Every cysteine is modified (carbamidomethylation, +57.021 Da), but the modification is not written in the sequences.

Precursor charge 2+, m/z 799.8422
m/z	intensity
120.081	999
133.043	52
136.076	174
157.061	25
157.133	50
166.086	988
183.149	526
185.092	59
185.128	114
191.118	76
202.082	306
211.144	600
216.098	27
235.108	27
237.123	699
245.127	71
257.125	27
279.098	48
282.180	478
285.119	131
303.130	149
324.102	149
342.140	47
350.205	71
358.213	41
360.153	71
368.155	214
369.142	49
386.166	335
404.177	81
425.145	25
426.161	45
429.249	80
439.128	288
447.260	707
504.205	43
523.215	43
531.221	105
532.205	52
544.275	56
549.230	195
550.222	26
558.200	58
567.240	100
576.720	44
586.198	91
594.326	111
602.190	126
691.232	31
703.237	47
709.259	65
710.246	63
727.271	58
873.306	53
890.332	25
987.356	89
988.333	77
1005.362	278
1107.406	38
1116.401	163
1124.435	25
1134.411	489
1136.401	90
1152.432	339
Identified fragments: 166.086 [y1+ +F], 237.123 [y2+ +A], 350.205 [y3+ +L], 447.260 [y4+ +P], 594.326 [y5+ +F], 202.082 [b2+ +SN], 303.130 [b3+ +T], 404.177 [b4+ +T], 567.240 [b5+ +Y], 727.271 [b6+ +C], 890.332 [b7+ +Y], 1005.362 [b8+ +D], 1152.432 [b9+ +F], 429.249 [y4-H2O+], 285.119 [b3-H2O+], 386.166 [b4-H2O+], 549.230 [b5-H2O+], 709.259 [b6-H2O+], 710.246 [b6-NH3+], 873.306 [b7-NH3+], 987.356 [b8-H2O+], 988.333 [b8-NH3+], 1134.411 [b9-H2O+], 1124.435 [a9+], 157.133 [LA-CO internal], 183.149 [PL-CO internal], 185.128 [LA internal], 211.144 [PL internal], 216.098 [NT internal], 245.127 [FP internal], 279.098 [YD internal], 282.180 [PLA internal], 324.102 [YC internal], 358.213 [FPL internal], 360.153 [DFP internal], 439.128 [CYD internal], 523.215 [YDFP internal], 586.198 [CYDF internal], 602.190 [YCYD internal], 120.081 [imm(F)], 133.043 [imm(C(cam))], 136.076 [imm(Y)]
Possible sequences:
- SNTTYCYDFPLAF	high, 99%
PTMs: only the fixed ones
Molecular formula: C74H99N15O23S
Intensity explained: 88%
Cleavages seen: 11 of 12
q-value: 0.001
Precursor neutral mass: 1597.670 Da
Stretches of unproven order: S1-N2

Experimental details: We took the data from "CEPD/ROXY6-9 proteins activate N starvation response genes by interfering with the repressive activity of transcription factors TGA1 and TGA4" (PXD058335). The sample is from Arabidopsis thaliana. Roots labeled with 150 µM biotin for 1 h; streptavidin bead enrichment of biotinylated proteins, SDS-PAGE in-gel trypsin digest, C18 StageTip cleanup; nanoLC-MS/MS on Q Exactive HF, DDA top10 HCD. Conditions of this sample: strain: Col-0; material: root; treatment: biotin 150 µM, 1 h; extract: streptavidin pull-down of biotinylated proteins. The peptides result from digestion with trypsin. Run on Q Exactive HF. Multiply charged fragments may be listed at their singly charged m/z, since the data were charge-deconvoluted.